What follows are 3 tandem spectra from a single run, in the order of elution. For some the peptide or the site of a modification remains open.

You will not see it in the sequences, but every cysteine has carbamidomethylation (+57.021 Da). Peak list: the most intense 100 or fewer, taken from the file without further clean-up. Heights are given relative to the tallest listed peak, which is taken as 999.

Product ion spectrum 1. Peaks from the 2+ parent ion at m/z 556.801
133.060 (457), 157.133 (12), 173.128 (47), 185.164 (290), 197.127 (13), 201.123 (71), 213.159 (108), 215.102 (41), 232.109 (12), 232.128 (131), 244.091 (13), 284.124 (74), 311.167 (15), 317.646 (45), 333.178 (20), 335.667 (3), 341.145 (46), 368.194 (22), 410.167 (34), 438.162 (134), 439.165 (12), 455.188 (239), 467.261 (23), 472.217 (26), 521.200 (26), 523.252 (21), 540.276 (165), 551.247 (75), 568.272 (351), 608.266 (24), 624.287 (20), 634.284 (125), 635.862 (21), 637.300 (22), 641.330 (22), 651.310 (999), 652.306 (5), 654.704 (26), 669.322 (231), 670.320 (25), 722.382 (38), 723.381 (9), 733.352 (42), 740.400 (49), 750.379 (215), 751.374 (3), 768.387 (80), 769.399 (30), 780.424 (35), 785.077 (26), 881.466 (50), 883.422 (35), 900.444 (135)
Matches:
1. LVPGEGNITVN | medium, 70%
Explained peaks: 133.06: y1 | 232.13: y2 | 333.18: y3 | 900.44: y9 | 213.16: b2 | 780.42: b8 | 881.47: b9 | 215.10: y2-NH3 | 883.42: y9-NH3 | 185.16: a2 | 244.09: int(GEG) | 284.12: int(PGE) | 341.15: int(PGEG) | 455.19: int(PGEGN) | 568.27: int(PGEGNI)

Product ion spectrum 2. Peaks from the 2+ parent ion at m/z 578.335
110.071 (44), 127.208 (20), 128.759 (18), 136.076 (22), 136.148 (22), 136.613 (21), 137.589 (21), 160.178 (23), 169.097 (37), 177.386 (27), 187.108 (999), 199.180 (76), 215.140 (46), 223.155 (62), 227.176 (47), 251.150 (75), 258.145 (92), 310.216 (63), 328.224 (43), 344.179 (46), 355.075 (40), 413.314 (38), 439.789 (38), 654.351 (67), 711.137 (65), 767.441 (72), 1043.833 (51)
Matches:
1. ILTIEASGIAPA | medium, 75%
Explained peaks: 187.11: y2 | 258.15: y3 | 227.18: b2 | 328.22: b3 | 169.10: y2-H2O | 310.22: b3-H2O | 767.44: b8-H2O | 199.18: a2 | 215.14: int(LT) | 344.18: int(TIE)

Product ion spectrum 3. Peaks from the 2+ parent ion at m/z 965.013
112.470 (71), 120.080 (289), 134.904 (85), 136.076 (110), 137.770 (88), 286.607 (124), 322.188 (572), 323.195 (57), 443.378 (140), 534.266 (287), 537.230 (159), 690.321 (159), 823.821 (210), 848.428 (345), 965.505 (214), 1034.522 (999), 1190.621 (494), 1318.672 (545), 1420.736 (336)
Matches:
1. ITFFTGAGVSVASGVPDFR isolated at M+1 | fairly high, 90%
Modified residues: none | Chemical formula: C89H134N22O26 | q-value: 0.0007 | Protein's organism: Staphylococcus aureus
Explained peaks: 322.19: y2 | 534.27: y4 | 848.43: y8 | 1034.52: y10 | 1190.62: y12 | 1318.67: y14 | 120.08: imm F | 323.20: y2 M+1

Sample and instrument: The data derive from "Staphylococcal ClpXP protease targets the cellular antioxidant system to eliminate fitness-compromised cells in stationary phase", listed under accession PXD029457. The material is from Staphylococcus aureus. Proteins were proteolysed with trypsin. Instrument: Orbitrap Fusion Lumos.